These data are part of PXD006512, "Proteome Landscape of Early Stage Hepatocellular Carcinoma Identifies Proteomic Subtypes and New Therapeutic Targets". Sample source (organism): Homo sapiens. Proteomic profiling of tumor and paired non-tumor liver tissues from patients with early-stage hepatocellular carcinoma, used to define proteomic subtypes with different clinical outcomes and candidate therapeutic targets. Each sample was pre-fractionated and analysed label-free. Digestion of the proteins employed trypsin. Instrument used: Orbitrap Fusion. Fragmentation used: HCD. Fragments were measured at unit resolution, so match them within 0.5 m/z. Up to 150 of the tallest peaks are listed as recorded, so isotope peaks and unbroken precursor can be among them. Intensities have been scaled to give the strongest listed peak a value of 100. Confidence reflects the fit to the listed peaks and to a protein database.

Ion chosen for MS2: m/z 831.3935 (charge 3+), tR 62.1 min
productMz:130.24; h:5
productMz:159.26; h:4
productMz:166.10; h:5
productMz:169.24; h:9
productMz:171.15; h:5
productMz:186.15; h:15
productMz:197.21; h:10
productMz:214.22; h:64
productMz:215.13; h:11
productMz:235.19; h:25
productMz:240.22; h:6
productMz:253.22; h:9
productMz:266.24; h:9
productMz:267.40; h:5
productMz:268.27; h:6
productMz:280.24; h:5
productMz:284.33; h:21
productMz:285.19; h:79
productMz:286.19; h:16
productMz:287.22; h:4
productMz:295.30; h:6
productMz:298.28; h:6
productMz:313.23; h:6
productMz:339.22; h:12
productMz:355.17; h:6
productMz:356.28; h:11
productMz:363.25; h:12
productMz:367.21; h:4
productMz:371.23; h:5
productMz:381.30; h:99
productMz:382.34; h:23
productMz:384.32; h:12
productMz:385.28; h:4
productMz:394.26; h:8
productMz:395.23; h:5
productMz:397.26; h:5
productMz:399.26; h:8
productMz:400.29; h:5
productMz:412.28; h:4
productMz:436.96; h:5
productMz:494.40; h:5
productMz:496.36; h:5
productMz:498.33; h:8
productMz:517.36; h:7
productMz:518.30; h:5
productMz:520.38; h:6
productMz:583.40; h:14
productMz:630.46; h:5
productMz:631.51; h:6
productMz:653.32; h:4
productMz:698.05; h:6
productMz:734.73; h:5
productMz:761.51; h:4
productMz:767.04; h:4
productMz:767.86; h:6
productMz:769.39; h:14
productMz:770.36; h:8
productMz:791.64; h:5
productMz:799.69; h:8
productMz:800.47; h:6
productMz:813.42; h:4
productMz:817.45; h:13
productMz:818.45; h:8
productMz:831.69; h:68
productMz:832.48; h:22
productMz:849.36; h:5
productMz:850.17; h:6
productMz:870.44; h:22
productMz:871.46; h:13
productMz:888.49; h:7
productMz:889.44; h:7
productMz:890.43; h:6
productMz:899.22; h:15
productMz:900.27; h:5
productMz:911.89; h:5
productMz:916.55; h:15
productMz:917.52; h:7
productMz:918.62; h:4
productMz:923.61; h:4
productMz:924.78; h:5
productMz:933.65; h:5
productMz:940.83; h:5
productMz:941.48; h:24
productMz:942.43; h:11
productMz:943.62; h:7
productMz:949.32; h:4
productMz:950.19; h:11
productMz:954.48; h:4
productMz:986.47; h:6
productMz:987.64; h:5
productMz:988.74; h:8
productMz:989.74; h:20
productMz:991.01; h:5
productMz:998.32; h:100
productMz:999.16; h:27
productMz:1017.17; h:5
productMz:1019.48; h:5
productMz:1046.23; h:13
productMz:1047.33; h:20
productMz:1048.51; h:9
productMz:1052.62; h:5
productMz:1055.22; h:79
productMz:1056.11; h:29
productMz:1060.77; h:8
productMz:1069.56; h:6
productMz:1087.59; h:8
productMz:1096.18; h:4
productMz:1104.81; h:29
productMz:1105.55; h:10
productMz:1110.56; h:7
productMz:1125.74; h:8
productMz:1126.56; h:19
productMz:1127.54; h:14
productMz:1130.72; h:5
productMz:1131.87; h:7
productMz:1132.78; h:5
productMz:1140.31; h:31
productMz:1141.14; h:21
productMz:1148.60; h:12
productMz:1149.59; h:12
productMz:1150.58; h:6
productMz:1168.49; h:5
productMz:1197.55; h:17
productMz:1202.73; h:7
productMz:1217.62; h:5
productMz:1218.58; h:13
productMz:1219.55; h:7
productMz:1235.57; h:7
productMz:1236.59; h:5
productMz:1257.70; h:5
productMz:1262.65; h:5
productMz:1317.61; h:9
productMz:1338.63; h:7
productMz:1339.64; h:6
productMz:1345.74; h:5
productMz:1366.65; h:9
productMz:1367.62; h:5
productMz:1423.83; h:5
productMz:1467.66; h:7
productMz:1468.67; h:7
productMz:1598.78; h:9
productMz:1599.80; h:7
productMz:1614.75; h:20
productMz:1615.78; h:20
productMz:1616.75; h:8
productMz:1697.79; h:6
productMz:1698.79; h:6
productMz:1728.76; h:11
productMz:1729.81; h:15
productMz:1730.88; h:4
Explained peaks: no assignments
Peptide call: no reliable match
Precursor neutral mass: 2491.159 Da